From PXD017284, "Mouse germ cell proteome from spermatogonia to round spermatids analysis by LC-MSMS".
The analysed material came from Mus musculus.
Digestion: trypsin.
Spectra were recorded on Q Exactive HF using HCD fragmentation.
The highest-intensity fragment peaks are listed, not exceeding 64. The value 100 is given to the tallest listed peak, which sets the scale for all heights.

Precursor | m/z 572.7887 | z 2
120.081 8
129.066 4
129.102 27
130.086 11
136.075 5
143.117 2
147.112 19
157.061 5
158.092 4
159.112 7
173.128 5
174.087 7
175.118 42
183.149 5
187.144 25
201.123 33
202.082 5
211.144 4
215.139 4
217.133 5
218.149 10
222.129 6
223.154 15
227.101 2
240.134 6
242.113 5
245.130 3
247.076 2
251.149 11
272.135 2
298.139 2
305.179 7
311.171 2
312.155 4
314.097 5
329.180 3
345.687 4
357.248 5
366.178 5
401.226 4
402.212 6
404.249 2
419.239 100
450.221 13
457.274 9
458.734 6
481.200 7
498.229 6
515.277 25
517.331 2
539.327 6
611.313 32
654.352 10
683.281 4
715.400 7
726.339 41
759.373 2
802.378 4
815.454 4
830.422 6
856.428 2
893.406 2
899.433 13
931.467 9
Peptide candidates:
1) DLPERDPFR [0.99]
Modified residues: none
Molecular formula: C50H77N15O16
Theoretical neutral mass: 1143.5673 Da
Intensity explained: 56%
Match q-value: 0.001
Taxon: Mus musculus
Neutral mass: 1143.563 Da
Order taken from the database: P3-E4, P7-F8
Marked peaks:
120.081 8 immonium F
129.066 4 unassigned
129.102 27 unassigned
130.086 11 unassigned
136.075 5 unassigned
143.117 2 unassigned
147.112 19 unassigned
157.061 5 unassigned
158.092 4 y1-NH3
159.112 7 unassigned
173.128 5 unassigned
174.087 7 unassigned
175.118 42 y1
183.149 5 internal-LP-CO
187.144 25 unassigned
201.123 33 a2
202.082 5 unassigned
211.144 4 internal-LP
215.139 4 unassigned
217.133 5 internal-PF-CO
218.149 10 unassigned
222.129 6 unassigned
223.154 15 unassigned
227.101 2 internal-PE
240.134 6 unassigned
242.113 5 unassigned
245.130 3 internal-PF
247.076 2 unassigned
251.149 11 unassigned
272.135 2 internal-RD
298.139 2 unassigned
305.179 7 unassigned
311.171 2 unassigned
312.155 4 unassigned
314.097 5 unassigned
329.180 3 unassigned
345.687 4 y5²⁺
357.248 5 unassigned
366.178 5 unassigned
401.226 4 y3-H2O
402.212 6 y3-NH3
404.249 2 unassigned
419.239 100 y3
450.221 13 y7-NH3²⁺
457.274 9 unassigned
458.734 6 y7²⁺
481.200 7 unassigned
498.229 6 internal-PERD
515.277 25 y8²⁺
517.331 2 unassigned
539.327 6 unassigned
611.313 32 b5
654.352 10 unassigned
683.281 4 unassigned
715.400 7 unassigned
726.339 41 b6
759.373 2 unassigned
802.378 4 y6-NH3
815.454 4 unassigned
830.422 6 unassigned
856.428 2 unassigned
893.406 2 unassigned
899.433 13 y7-NH3
931.467 9 unassigned